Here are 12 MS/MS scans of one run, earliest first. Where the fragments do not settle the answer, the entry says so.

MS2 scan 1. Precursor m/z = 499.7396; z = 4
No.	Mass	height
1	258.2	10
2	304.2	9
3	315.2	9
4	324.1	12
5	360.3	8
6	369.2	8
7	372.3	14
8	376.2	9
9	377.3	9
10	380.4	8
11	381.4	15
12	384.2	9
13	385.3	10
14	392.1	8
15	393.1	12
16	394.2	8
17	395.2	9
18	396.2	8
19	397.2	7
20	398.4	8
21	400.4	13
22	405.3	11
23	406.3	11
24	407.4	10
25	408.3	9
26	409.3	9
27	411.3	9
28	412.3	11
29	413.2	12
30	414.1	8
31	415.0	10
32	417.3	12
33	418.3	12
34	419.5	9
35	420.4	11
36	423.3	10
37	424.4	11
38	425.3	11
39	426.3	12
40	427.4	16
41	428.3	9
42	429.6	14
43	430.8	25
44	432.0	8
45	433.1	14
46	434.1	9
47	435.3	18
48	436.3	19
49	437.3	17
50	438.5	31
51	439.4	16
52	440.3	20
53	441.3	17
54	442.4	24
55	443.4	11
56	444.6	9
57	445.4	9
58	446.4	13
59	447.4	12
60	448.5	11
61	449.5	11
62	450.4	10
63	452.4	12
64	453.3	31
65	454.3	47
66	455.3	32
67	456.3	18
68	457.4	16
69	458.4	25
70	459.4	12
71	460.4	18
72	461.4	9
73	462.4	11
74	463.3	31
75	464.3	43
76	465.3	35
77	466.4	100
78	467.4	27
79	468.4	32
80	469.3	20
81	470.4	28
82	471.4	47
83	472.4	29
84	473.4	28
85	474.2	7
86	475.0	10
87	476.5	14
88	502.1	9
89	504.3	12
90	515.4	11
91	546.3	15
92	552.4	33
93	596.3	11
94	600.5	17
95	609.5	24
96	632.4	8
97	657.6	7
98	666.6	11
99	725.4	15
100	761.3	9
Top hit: EPHEATNNTAAVEKAEER
Confidence: 0.99
Monoisotopic mass: 1994.9294 Da
Precursor neutral mass: 1994.929 Da
Stretches of unproven order: E1-N8, T9-A10, A11-V12, E17-R18
Interpreted peaks: 304.2 is y2 | 433.1 is y3 | 504.3 is y4 | 632.4 is y5 | 761.3 is y6 | 466.4 is y8++ | 552.4 is y10++ | 657.6 is y12-H2O++ | 609.5 is y11++ or b12-H2O++

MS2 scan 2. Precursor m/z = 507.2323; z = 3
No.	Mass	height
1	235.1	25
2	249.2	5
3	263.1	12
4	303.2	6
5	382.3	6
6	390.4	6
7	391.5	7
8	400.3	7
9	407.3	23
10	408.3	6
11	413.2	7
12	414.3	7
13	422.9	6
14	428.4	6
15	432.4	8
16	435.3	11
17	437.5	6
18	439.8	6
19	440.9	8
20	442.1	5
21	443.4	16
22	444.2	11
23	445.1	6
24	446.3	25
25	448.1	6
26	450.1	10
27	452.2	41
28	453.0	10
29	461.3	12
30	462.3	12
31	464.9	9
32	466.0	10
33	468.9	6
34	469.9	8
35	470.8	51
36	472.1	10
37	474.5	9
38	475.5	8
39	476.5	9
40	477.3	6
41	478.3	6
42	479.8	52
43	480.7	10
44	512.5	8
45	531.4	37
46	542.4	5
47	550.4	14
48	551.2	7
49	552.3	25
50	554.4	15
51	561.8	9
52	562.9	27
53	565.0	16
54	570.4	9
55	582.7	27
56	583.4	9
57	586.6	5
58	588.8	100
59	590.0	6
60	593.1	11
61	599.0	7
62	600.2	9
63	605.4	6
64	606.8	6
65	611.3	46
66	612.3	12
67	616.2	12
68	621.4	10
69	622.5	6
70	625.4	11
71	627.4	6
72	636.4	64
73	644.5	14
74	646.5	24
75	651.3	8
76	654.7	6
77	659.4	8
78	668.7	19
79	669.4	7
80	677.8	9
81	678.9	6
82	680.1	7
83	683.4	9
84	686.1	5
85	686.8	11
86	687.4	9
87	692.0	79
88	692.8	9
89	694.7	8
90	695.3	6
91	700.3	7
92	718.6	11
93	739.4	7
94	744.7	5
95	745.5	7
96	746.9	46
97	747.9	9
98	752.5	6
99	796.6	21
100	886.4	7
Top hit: M[+15.9949]TFTHFQGFMTR
Confidence: 0.99
Monoisotopic mass: 1518.6748 Da
Precursor neutral mass: 1518.675 Da
Stretches of unproven order: M10-R12
Interpreted peaks: 407.3 is y3 | 554.4 is y4 | 611.3 is y5 | 739.4 is y6 | 886.4 is y7 | 512.5 is y8++ | 562.9 is y9++ | 636.4 is y10++ | 686.8 is y11++ | 249.2 is b2 | 408.3 is y3 isotope | 612.3 is y5 isotope

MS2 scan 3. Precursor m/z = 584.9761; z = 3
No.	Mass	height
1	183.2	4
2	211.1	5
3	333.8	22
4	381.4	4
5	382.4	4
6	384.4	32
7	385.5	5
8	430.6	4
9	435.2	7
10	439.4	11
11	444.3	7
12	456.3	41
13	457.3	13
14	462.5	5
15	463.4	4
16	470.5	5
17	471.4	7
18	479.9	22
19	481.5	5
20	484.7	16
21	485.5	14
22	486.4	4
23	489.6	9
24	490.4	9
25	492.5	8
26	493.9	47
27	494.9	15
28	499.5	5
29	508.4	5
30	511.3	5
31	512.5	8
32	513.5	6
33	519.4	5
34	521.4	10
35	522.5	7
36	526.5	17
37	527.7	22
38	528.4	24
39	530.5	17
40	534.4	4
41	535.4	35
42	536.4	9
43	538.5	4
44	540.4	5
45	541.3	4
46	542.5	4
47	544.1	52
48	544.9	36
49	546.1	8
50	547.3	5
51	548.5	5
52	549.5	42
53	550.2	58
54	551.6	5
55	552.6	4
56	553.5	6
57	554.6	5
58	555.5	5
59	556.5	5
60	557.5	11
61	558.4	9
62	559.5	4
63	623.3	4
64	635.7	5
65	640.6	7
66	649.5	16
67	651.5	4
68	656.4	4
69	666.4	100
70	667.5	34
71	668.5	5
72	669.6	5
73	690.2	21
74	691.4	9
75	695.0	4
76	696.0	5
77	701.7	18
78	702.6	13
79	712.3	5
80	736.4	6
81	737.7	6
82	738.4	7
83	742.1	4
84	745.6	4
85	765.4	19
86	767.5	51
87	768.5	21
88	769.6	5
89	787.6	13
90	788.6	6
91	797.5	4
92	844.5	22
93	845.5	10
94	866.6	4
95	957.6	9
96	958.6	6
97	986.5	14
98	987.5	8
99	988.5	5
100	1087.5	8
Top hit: LM[+15.9949]HLDC[+57.0215]TVTPLPLAR
Confidence: 0.90
Monoisotopic mass: 1751.9062 Da
Precursor neutral mass: 1751.906 Da
Stretches of unproven order: L1-L4, D5-T7, P10-L11, P12-R15
Interpreted peaks: 456.3 is y4 | 666.4 is y6 | 333.8 is y6++ | 767.5 is y7 | 384.4 is y7++ | 866.6 is y8 | 511.3 is b4 | 444.3 is b7++ | 986.5 is b8 | 493.9 is b8++ | 1087.5 is b9 | 544.1 is b9++ | 535.4 is b9-H2O++ | 484.7 is y9++ or b8-H2O++ | 649.5 is b11++ or y6-NH3 | 457.3 is y4 isotope | 667.5 is y6 isotope | 768.5 is y7 isotope | 987.5 is b8 isotope

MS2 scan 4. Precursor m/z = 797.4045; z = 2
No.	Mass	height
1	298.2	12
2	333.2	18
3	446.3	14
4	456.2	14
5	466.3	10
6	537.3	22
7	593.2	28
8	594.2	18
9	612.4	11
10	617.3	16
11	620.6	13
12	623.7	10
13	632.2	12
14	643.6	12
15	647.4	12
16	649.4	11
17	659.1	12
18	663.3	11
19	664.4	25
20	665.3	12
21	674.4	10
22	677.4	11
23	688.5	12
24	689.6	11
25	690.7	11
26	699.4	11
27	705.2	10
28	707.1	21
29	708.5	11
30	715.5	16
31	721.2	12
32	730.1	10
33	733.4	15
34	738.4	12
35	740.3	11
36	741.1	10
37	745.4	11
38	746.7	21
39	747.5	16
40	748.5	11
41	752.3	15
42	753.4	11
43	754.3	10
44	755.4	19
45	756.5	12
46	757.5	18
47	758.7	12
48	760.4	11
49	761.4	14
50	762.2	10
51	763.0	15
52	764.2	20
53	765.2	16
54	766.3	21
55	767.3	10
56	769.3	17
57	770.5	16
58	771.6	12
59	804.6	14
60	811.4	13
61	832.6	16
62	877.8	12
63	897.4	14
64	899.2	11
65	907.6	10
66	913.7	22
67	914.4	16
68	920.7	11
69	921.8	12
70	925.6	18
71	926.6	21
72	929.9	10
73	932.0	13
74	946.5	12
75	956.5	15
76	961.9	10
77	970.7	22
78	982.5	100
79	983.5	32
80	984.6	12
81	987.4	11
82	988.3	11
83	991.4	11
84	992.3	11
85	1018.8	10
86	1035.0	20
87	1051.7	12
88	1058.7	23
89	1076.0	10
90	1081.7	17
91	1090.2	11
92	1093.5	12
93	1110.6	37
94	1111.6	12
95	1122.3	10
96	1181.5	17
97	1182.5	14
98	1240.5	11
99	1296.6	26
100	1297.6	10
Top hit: TPVDAQGNFAFIGTR
Confidence: 0.99
Monoisotopic mass: 1592.7947 Da
Precursor neutral mass: 1592.794 Da
Stretches of unproven order: T1-V3, D4-A5, A10-F11, G13-R15
Interpreted peaks: 333.2 is y3 | 446.3 is y4 | 664.4 is y6 | 811.4 is y7 | 925.6 is y8 | 982.5 is y9 | 1110.6 is y10 | 1296.6 is y12 | 298.2 is b3 | 612.4 is b6 | 647.4 is y6-NH3 | 1093.5 is y10-NH3 | 466.3 is b5-H2O | 766.3 is b8-NH3 | 665.3 is y6 isotope | 767.3 is b8-NH3 isotope | 983.5 is y9 isotope | 1111.6 is y10 isotope | 1297.6 is y12 isotope

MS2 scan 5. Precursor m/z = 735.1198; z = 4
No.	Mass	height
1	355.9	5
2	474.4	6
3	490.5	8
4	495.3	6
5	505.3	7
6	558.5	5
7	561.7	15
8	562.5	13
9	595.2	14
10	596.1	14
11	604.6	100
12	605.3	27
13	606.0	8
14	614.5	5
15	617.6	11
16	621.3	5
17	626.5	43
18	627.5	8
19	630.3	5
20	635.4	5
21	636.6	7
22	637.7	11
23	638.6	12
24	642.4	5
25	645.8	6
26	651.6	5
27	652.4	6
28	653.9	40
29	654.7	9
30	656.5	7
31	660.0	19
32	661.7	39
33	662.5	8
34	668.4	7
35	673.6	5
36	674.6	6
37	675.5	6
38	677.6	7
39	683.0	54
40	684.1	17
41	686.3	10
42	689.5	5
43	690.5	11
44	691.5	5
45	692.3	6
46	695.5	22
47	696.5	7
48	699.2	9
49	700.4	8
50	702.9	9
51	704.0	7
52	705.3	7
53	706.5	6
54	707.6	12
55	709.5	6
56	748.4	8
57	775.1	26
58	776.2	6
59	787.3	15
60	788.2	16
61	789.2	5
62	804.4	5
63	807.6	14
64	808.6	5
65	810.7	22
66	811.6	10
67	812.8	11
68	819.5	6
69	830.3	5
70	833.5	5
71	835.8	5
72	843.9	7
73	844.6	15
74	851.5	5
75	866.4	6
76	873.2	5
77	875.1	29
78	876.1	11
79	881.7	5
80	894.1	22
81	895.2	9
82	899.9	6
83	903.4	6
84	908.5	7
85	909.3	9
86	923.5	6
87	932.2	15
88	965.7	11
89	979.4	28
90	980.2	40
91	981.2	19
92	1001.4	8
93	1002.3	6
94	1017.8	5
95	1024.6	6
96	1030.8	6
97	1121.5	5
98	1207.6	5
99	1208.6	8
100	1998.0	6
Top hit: LGLDHDEAQPLEAALLEDEAPHAVVER
Confidence: 0.99
Monoisotopic mass: 2936.4516 Da
Precursor neutral mass: 2936.450 Da
Stretches of unproven order: L1-A8, P10-L11, A14-L15, D18-E19, H22-A23, V24-R27
Interpreted peaks: 355.9 is y6++ | 807.6 is y7 | 561.7 is y10++ | 626.5 is y11++ | 683.0 is y12++ | 775.1 is y14++ | 810.7 is y15++ | 875.1 is y16++ | 980.2 is y18++ | 653.9 is y18+++ | 851.5 is b8 | 979.4 is b9 | 490.5 is b9++ | 595.2 is b11++ | 660.0 is b12++ | 695.5 is b13++ | 787.3 is b15++ | 843.9 is b16++ | 908.5 is b17++ | 1030.8 is b19++ | 812.8 is b23+++ | 692.3 is y6-H2O | 833.5 is b8-H2O | 686.3 is b13-H2O++ | 808.6 is y7 isotope

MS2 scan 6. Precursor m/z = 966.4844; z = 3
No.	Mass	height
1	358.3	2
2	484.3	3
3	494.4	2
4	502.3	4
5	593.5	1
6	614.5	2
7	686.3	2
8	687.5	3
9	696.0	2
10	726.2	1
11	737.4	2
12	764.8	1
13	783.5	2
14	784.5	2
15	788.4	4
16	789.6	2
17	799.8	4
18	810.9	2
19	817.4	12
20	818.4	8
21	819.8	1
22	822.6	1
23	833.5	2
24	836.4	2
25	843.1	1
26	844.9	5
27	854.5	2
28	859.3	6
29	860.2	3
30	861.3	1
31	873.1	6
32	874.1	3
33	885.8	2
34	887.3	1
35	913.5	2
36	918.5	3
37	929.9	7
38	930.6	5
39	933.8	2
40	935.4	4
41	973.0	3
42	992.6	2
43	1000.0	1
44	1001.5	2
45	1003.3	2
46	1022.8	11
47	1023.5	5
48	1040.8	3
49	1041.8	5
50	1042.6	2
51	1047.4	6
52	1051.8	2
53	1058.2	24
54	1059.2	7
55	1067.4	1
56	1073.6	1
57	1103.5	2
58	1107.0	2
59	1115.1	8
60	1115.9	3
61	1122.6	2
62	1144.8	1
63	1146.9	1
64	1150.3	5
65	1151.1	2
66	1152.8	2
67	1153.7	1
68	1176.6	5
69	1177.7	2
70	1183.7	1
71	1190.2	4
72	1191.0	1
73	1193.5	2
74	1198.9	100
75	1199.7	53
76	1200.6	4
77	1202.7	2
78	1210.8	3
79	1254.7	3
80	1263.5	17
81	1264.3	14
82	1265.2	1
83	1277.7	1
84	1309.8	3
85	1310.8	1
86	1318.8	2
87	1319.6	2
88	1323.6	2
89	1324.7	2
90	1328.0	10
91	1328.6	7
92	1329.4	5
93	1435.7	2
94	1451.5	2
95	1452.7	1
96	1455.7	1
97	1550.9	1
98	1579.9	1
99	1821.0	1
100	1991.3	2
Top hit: GSVEEPALAVSLGHVQFETEPLTETEK
Confidence: 0.99
Monoisotopic mass: 2896.4342 Da
Precursor neutral mass: 2896.431 Da
Stretches of unproven order: G1-V3, A7-L8, S11-L12, H14-V15, T19-E20, P21-K27
Interpreted peaks: 817.4 is y7 | 1047.4 is y9 | 1176.6 is y10 | 1323.6 is y11 | 1451.5 is y12 | 873.1 is y15++ | 973.0 is y17++ | 1022.8 is y18++ | 1058.2 is y19++ | 1150.3 is y21++ | 1198.9 is y22++ | 1263.5 is y23++ | 1328.0 is y24++ | 502.3 is b5 | 783.5 is b8 | 1210.8 is b13 | 484.3 is b5-H2O | 935.4 is b10-H2O | 784.5 is b8 isotope | 818.4 is y7 isotope | 1177.7 is y10 isotope | 1324.7 is y11 isotope | 1452.7 is y12 isotope

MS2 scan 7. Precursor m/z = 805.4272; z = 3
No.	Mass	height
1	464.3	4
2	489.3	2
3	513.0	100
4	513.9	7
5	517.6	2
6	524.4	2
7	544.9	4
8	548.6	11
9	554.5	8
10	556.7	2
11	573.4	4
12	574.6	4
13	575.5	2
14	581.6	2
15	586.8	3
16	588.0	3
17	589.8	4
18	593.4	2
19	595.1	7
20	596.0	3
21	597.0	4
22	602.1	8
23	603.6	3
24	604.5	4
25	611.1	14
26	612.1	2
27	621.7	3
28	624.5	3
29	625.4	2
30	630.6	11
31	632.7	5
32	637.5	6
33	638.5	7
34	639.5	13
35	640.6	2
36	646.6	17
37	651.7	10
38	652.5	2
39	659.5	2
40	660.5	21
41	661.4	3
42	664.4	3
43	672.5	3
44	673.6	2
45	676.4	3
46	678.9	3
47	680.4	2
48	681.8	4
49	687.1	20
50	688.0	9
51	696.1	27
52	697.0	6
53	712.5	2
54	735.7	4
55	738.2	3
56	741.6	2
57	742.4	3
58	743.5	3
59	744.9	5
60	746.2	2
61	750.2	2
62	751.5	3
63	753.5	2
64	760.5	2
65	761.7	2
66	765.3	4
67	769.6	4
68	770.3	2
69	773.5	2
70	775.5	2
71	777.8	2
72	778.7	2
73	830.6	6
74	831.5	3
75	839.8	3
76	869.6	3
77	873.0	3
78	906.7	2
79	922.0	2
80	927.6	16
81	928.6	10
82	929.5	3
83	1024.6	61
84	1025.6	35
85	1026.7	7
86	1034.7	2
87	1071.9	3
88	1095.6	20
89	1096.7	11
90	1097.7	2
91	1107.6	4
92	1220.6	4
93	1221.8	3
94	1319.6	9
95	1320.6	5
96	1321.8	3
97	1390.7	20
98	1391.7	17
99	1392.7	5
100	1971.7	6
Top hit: LSIGDPTHDGNLVAPPSAVDALVR
Confidence: 0.60
Not ruled out: LSLGDPTHDGNLVAPPSAVDALVR, 0.30
Precursor neutral mass: 2413.260 Da
Interpreted peaks, taking the likeliest candidate: 573.4 is y5 | 672.5 is y6 | 830.6 is y8 | 927.6 is y9 | 464.3 is y9++ | 1024.6 is y10 | 513.0 is y10++ | 1095.6 is y11 | 548.6 is y11++ | 554.5 is b11++ | 1220.6 is b12 | 611.1 is b12++ | 1319.6 is b13 | 660.5 is b13++ | 1390.7 is b14 | 696.1 is b14++ | 687.1 is b14-H2O++ | 602.1 is b12-H2O++ or b12-NH3++ | 651.7 is b13-H2O++ or b13-NH3++ | 831.5 is y8 isotope | 928.6 is y9 isotope | 1025.6 is y10 isotope | 1096.7 is y11 isotope | 1320.6 is b13 isotope | 1391.7 is b14 isotope

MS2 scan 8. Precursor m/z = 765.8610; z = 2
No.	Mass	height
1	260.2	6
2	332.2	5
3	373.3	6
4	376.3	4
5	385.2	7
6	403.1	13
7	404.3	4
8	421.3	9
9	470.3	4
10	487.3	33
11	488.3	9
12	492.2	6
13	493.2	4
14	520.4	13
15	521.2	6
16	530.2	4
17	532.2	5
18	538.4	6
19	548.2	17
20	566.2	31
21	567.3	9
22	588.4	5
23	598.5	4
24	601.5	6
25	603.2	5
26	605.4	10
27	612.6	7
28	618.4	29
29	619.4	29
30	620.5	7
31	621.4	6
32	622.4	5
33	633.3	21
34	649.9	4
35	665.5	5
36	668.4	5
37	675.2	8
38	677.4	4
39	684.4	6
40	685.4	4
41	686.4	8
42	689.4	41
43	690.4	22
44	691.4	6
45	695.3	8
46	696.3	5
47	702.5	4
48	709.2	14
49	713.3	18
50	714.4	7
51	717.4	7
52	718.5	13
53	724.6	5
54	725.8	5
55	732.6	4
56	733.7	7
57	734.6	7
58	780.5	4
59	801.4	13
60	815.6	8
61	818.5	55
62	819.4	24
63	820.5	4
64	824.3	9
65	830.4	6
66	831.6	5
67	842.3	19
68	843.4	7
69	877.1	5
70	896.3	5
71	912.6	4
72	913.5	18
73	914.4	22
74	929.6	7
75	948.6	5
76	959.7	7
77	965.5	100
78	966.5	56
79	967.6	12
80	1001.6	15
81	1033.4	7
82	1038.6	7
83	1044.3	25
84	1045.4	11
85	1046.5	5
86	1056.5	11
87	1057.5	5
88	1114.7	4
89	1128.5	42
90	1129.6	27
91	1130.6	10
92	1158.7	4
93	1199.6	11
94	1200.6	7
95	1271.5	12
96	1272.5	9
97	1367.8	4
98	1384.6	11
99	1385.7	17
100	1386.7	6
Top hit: SDEAYFEAMNILK
Confidence: 0.99
Monoisotopic mass: 1529.7072 Da
Precursor neutral mass: 1529.707 Da
Stretches of unproven order: S1-E3
Interpreted peaks: 260.2 is y2 | 373.3 is y3 | 487.3 is y4 | 618.4 is y5 | 689.4 is y6 | 818.5 is y7 | 965.5 is y8 | 1128.5 is y9 | 1199.6 is y10 | 332.2 is b3 | 403.1 is b4 | 566.2 is b5 | 713.3 is b6 | 842.3 is b7 | 913.5 is b8 | 1044.3 is b9 | 1271.5 is b11 | 1384.6 is b12 | 470.3 is y4-NH3 | 801.4 is y7-NH3 | 385.2 is b4-H2O | 548.2 is b5-H2O | 695.3 is b6-H2O | 824.3 is b7-H2O | 404.3 is b4 isotope | 488.3 is y4 isotope | 567.3 is b5 isotope | 690.4 is y6 isotope | 696.3 is b6-H2O isotope | 714.4 is b6 isotope | 819.4 is y7 isotope | 843.4 is b7 isotope | 966.5 is y8 isotope | 1045.4 is b9 isotope | 1129.6 is y9 isotope | 1200.6 is y10 isotope | 1272.5 is b11 isotope

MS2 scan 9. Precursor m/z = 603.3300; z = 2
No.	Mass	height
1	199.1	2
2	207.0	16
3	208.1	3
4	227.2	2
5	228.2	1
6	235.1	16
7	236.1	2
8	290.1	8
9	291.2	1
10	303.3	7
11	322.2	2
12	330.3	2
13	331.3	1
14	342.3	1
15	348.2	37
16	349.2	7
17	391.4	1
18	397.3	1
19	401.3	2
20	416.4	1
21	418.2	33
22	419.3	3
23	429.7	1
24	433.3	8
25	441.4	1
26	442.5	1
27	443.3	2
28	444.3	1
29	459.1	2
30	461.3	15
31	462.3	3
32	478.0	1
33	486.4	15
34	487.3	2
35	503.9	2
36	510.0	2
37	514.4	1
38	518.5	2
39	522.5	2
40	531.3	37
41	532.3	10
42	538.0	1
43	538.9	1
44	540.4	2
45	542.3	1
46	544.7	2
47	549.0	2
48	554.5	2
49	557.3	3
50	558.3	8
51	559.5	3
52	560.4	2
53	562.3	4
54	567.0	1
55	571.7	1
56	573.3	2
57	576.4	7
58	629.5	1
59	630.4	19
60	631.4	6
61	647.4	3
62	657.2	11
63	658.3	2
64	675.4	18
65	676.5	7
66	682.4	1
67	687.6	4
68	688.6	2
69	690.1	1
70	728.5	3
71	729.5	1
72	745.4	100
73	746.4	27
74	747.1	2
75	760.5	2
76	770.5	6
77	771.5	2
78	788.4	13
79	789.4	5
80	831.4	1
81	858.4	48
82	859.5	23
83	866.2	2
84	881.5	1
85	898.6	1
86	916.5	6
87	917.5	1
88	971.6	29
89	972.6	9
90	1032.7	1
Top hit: SFLIDVLQDR
Confidence: 0.99
Monoisotopic mass: 1204.6452 Da
Precursor neutral mass: 1204.645 Da
Stretches of unproven order: S1-F2, D9-R10
Interpreted peaks: 290.1 is y2 | 418.2 is y3 | 531.3 is y4 | 630.4 is y5 | 745.4 is y6 | 858.4 is y7 | 971.6 is y8 | 486.4 is y8++ | 235.1 is b2 | 348.2 is b3 | 461.3 is b4 | 576.4 is b5 | 675.4 is b6 | 788.4 is b7 | 916.5 is b8 | 401.3 is y3-NH3 | 443.3 is b4-H2O | 558.3 is b5-H2O | 657.2 is b6-H2O | 770.5 is b7-H2O | 207.0 is a2 | 433.3 is a4 | 647.4 is a6 | 419.3 is y3 isotope | 462.3 is b4 isotope | 532.3 is y4 isotope | 559.5 is b5-H2O isotope | 631.4 is y5 isotope | 658.3 is b6-H2O isotope | 676.5 is b6 isotope | 746.4 is y6 isotope | 771.5 is b7-H2O isotope | 789.4 is b7 isotope | 859.5 is y7 isotope | 917.5 is b8 isotope | 972.6 is y8 isotope

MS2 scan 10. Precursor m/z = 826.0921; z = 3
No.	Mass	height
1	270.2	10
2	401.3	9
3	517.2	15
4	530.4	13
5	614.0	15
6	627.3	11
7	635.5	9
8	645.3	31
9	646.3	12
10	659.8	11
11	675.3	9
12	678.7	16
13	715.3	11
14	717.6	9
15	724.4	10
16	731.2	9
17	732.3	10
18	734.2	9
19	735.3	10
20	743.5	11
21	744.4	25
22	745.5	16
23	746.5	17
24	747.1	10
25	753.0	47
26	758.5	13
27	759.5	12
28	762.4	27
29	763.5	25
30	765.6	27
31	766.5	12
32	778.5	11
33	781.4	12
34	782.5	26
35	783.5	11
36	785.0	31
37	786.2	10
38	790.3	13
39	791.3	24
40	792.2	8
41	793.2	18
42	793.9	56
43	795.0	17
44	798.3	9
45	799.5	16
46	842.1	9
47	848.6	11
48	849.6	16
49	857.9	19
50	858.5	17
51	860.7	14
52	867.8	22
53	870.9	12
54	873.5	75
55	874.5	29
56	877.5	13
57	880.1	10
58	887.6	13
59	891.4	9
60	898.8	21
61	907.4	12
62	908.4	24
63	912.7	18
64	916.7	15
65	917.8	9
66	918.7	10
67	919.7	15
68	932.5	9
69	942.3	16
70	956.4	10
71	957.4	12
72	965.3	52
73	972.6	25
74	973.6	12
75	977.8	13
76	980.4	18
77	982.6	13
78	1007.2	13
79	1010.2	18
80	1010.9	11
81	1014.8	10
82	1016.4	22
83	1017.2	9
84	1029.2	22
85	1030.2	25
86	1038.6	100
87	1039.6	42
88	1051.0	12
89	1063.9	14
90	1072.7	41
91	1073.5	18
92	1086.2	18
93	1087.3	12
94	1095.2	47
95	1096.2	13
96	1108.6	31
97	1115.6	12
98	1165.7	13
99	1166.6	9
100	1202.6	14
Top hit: SSILFDVKPWDDTVDLQALADK
Confidence: 0.99
Monoisotopic mass: 2475.2533 Da
Precursor neutral mass: 2475.254 Da
Stretches of unproven order: S1-I3, D6-V7, P9-T13, A18-L19
Interpreted peaks: 517.2 is y5 | 645.3 is y6 | 758.5 is y7 | 873.5 is y8 | 972.6 is y9 | 793.9 is y14++ | 857.9 is y15++ | 965.3 is y17++ | 1038.6 is y18++ | 1095.2 is y19++ | 401.3 is b4 | 762.4 is b7 | 753.0 is b13++ | 916.7 is b16++ | 980.4 is b17++ | 1072.7 is b19++ | 1108.6 is b20++ | 1165.7 is b21++ | 785.0 is y14-H2O++ | 270.2 is b3-H2O | 646.3 is y6 isotope | 874.5 is y8 isotope | 973.6 is y9 isotope

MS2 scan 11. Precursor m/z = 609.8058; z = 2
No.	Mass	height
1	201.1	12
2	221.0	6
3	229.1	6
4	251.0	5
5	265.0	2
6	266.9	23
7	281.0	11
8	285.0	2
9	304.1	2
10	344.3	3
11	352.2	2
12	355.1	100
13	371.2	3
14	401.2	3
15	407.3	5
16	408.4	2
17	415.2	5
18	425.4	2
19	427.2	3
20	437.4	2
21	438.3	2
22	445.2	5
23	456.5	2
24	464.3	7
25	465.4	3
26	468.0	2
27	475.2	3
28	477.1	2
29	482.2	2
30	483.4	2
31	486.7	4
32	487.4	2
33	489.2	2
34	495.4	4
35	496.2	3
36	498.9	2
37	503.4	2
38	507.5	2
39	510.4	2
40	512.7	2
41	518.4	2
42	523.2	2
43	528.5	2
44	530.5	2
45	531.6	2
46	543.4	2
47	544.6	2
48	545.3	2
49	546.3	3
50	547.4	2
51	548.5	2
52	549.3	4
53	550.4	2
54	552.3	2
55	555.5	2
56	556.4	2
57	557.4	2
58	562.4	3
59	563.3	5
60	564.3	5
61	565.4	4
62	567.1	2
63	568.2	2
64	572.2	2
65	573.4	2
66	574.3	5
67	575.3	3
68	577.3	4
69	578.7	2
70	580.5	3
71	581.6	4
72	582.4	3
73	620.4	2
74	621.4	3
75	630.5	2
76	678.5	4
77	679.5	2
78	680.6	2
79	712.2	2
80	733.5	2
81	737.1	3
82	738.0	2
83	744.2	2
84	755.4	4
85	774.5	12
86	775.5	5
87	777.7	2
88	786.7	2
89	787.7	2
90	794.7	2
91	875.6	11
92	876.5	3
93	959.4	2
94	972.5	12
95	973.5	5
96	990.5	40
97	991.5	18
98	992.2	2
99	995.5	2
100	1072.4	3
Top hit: DIDTYFGFLK
Confidence: 0.98
Monoisotopic mass: 1217.5968 Da
Precursor neutral mass: 1217.597 Da
Stretches of unproven order: D1-I2, Y5-F6
Interpreted peaks: 407.3 is y3 | 464.3 is y4 | 774.5 is y6 | 875.6 is y7 | 990.5 is y8 | 229.1 is b2 | 344.3 is b3 | 445.2 is b4 | 755.4 is b6 | 959.4 is b8 | 1072.4 is b9 | 972.5 is y8-H2O | 427.2 is b4-H2O | 201.1 is a2 | 408.4 is y3 isotope | 465.4 is y4 isotope | 775.5 is y6 isotope | 876.5 is y7 isotope | 991.5 is y8 isotope

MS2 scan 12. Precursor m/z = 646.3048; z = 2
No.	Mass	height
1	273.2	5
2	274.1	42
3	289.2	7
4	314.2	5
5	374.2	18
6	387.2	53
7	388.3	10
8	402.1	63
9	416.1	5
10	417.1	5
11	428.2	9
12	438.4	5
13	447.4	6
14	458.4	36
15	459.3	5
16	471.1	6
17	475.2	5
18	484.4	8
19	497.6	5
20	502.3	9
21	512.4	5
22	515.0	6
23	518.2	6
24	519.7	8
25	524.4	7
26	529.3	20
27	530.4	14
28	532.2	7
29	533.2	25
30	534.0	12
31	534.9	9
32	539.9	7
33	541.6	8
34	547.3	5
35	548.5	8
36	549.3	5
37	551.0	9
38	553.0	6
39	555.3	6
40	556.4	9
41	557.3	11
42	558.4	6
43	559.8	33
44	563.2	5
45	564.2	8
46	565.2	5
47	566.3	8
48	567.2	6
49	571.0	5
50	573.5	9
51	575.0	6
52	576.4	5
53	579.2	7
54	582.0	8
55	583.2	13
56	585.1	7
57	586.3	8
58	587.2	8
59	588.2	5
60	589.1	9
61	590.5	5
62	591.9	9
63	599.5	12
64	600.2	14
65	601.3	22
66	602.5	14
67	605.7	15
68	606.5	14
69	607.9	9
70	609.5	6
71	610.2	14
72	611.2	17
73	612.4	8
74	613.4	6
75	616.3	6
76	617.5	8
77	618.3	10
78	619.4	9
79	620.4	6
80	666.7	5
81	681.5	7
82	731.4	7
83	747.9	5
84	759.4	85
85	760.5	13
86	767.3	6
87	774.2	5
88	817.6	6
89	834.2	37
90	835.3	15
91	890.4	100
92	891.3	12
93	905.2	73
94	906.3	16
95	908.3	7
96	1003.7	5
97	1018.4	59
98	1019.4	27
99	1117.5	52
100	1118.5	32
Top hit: [+42.0106]-MDIMDDAAIVR
Confidence: 0.99
Monoisotopic mass: 1290.5948 Da
Precursor neutral mass: 1290.595 Da
Stretches of unproven order: none
Interpreted peaks: 274.1 is y2 | 387.2 is y3 | 458.4 is y4 | 529.3 is y5 | 759.4 is y7 | 890.4 is y8 | 502.3 is y9++ | 1118.5 is y10 | 559.8 is y10++ | 402.1 is b3 | 533.2 is b4 | 834.2 is b7 | 905.2 is b8 | 1018.4 is b9 | 1117.5 is b10 | 374.2 is a3 | 388.3 is y3 isotope | 459.3 is y4 isotope | 760.5 is y7 isotope | 835.3 is b7 isotope | 891.3 is y8 isotope | 906.3 is b8 isotope | 1019.4 is b9 isotope

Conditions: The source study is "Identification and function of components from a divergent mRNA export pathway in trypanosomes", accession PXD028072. Sample organism: Trypanosoma cruzi Dm28c. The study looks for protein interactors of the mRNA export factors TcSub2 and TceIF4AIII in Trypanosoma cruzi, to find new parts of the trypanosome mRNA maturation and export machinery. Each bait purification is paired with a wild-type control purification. Affinity-purified proteins were run into 4–12% NuPAGE gel, silver-stained, excised and digested in-gel with trypsin; peptides were analysed by nano LC-MS/MS on C18 with an Orbitrap (data-dependent CID). Sample conditions: strain: Dm28c; genotype: wild type. Proteins were subjected to digestion with trypsin. Recorded on LTQ Orbitrap XL ETD. Expect fragment mass errors of up to 0.5 m/z.